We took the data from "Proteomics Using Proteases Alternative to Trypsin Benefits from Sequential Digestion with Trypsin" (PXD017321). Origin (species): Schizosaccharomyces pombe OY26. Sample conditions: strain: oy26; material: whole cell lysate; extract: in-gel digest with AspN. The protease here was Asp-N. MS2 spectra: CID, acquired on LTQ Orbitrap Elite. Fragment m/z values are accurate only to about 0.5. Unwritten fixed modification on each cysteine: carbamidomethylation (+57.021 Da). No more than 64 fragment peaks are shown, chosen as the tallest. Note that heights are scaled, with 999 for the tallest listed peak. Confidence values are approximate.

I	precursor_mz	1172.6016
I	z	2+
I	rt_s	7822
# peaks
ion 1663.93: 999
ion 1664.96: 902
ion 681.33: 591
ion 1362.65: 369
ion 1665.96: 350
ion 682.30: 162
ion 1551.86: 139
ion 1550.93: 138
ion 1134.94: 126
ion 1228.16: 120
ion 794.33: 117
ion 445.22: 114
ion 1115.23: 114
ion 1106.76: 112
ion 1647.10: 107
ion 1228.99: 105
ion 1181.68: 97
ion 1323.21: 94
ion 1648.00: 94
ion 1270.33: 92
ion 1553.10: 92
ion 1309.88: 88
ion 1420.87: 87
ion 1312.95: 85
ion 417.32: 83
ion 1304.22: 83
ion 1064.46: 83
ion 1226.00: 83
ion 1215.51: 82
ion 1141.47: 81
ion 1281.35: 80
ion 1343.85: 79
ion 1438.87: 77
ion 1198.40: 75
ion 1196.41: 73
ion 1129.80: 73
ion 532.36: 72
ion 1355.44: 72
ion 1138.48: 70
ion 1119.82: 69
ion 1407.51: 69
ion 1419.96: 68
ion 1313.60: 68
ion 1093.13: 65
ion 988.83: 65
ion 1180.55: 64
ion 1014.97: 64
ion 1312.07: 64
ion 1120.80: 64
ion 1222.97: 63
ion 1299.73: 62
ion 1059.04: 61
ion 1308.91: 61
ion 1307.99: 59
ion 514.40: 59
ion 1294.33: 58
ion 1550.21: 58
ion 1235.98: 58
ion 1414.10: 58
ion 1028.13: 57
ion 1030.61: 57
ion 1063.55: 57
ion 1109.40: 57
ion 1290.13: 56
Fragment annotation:
445.22,b4-NH3
681.33,y6
682.30,y6 13C
794.33,y7
1063.55,b9-H2O
1064.46,b9-NH3
1115.23,y19(2+)
1180.55,b10
1308.91,b11
1420.87,b12-NH3
1550.93,b13
1551.86,b13 13C
1663.93,b14
1664.96,b14 13C
First choice: DKAFTNEQFVKELIPSFLSM
Confidence: 0.90
Calculated monoisotopic mass: 2343.1821 Da; Error: +2.8 ppm; Explained intensity: 45%; Protein match: Aromatic amino acid aminotransferase C56E4.03 (SPAC56E4.03, O14192); Location: 264-283; Organism: Schizosaccharomyces pombe; Measured neutral mass: 2343.189 Da; Residues whose order the peaks leave open: K2-V10, E12-L13, P15-M20